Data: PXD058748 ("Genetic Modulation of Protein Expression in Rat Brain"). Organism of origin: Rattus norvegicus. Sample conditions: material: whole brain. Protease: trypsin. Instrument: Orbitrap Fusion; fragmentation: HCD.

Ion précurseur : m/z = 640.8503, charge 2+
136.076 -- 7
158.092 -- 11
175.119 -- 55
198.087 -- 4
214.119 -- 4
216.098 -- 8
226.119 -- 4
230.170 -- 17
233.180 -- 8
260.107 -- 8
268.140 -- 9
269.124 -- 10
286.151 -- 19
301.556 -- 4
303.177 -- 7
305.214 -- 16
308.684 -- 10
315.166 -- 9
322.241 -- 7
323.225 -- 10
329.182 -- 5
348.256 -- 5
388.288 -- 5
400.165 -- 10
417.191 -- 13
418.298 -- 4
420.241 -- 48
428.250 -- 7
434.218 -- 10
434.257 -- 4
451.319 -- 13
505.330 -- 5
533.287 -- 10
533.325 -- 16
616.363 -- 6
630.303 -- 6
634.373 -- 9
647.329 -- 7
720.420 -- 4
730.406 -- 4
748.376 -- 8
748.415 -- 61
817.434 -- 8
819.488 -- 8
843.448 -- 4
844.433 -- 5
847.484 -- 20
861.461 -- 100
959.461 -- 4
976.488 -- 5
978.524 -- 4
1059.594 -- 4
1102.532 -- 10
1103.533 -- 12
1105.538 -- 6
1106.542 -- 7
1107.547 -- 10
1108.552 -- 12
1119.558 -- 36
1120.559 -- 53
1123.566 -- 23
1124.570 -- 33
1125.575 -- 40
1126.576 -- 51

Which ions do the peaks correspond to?
- 175.119: y1 +R
- 303.177: y2 +Q
- 434.218: y3 +M
- 533.287: y4 +V
- 647.329: y5 +N
- 748.376: y6 +T
- 861.461: y7 +I
- 420.241: b1 +(tmtpro)-D
- 533.325: b2 +I
- 634.373: b3 +T
- 748.415: b4 +N
- 847.484: b5 +V
- 978.524: b6 +M
- 158.092: y1-17
- 286.151: y2-17
- 417.191: y3-17
- 630.303: y5-17
- 843.448: y7-18
- 844.433: y7-17
- 616.363: b3-18
- 730.406: b4-18
- 505.330: a2
- 720.420: a4
- 819.488: a5
- 198.087: TN-18 internal
- 214.119: NV internal
- 216.098: TN internal
- 260.107: MQ internal
- 315.166: TNV internal
- 329.182: ITN internal
- 428.250: ITNV internal
- 305.214: cleaved tag

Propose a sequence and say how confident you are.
{"(tmtpro)-DITNVMQR": "very strong, 99%"}

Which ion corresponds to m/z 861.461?
m/z 861.461 corresponds to y7, i.e. the last 7 residues (ITNVMQR), charge 1+.

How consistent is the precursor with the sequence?
The calculated m/z comes out at 640.8512, for an error of -1.5 ppm.

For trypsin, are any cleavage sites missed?
Count: 0.